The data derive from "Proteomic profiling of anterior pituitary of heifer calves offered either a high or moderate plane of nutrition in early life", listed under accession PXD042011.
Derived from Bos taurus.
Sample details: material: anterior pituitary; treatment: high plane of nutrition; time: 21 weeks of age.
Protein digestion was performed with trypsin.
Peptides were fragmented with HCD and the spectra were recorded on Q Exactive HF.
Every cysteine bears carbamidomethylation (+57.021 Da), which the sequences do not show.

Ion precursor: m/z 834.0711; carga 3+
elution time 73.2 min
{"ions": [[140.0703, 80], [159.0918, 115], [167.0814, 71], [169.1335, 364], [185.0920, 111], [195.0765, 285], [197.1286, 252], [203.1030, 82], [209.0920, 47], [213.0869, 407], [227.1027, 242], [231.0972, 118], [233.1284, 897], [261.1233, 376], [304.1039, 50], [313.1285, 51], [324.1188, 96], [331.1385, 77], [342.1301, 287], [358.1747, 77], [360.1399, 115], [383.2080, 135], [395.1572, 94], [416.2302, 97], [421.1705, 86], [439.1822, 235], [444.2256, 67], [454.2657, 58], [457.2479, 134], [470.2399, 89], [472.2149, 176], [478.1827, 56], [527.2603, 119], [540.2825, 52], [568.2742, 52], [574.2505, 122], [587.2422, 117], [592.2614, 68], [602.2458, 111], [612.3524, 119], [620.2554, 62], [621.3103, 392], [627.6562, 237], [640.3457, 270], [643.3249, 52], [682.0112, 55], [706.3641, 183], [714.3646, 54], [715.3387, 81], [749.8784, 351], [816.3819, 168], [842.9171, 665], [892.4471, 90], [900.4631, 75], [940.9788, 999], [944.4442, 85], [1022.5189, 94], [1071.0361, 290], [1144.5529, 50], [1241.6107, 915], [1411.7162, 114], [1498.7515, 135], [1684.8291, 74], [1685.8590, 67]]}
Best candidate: ETEPYPVWSGLPSLQTKDED[Dehydrated]AR (toss-up, 55%); ETEPYPVWSGLPSLQTKDE[Dehydrated]DAR (long shot, 25%); ETEPYPVWSGLPSLQTKD[Dehydrated]EDAR (long shot, 5%); none of these (long shot, 15%)
What each peak is, assuming the first:
159.0918,immonium W
167.0814,internal PS-H2O
169.1335,internal PV-CO
185.0920,internal PS
197.1286,internal PV
203.1030,a2
209.0920,internal EP-H2O
213.0869,b2-H2O
227.1027,internal EP
231.0972,b2
233.1284,internal PY-CO
261.1233,internal PY
313.1285,internal WSG-H2O
331.1385,internal WSG
342.1301,b3-H2O
358.1747,y6++
360.1399,b3
383.2080,internal PVW
439.1822,b4-H2O
444.2256,internal WSGL
457.2479,internal PYPV
470.2399,internal PVWS
472.2149,y4
527.2603,internal PVWSG
587.2422,y5
592.2614,a5
602.2458,b5-H2O
620.2554,b5
621.3103,y11++
640.3457,internal PVWSGL
643.3249,internal PYPVW
706.3641,y13++
714.3646,y19+++
715.3387,y6
749.8784,y14++
816.3819,b7
842.9171,y15++
892.4471,y16++
940.9788,y17++
944.4442,y8
1022.5189,y18++
1071.0361,y19++
1144.5529,y10
1241.6107,y11
1411.7162,y13
1498.7515,y14
1684.8291,b15